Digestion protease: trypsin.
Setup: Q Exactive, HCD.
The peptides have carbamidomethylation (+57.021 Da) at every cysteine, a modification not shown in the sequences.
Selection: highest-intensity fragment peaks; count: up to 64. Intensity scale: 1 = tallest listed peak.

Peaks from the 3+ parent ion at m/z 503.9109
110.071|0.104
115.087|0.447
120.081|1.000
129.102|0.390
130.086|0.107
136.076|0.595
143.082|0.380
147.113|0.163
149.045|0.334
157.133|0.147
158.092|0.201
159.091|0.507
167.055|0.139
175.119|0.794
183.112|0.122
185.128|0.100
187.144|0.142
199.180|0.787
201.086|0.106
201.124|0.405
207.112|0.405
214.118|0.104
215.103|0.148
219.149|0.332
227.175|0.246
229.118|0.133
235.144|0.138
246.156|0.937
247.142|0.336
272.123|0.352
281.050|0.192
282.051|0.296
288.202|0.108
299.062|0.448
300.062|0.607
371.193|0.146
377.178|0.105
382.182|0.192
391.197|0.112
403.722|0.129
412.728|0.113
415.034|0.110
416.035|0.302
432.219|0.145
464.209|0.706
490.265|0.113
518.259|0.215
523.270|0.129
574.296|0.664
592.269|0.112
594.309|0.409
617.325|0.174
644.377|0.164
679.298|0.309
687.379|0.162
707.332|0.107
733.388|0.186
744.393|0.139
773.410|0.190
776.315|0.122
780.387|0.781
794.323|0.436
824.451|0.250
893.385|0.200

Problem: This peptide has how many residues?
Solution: A total of 14 residues.

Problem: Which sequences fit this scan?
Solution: AAEVFVVDSQSSDR [almost certain]

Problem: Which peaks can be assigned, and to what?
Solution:
m/z 115.09: a2
m/z 120.08: immonium F
m/z 143.08: b2
m/z 158.09: y1-NH3
m/z 175.12: y1
m/z 272.12: b3
m/z 371.19: b4
m/z 377.18: y3
m/z 464.21: y4
m/z 490.27: a5
m/z 518.26: b5
m/z 592.27: y5
m/z 617.33: b6
m/z 679.30: y6
m/z 776.32: y7-H2O
m/z 794.32: y7
m/z 893.39: y8

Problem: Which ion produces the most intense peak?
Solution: What appears at m/z 120.081 is immonium F, namely the immonium ion of phenylalanine.

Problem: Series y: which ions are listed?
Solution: y1, y3, y4, y5, y6, y7 and y8.

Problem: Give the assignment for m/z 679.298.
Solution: m/z 679.298 is assigned as y6, that is, the last 6 residues (SQSSDR), charge 1+.

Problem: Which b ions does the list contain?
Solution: b2, b3, b4, b5 and b6.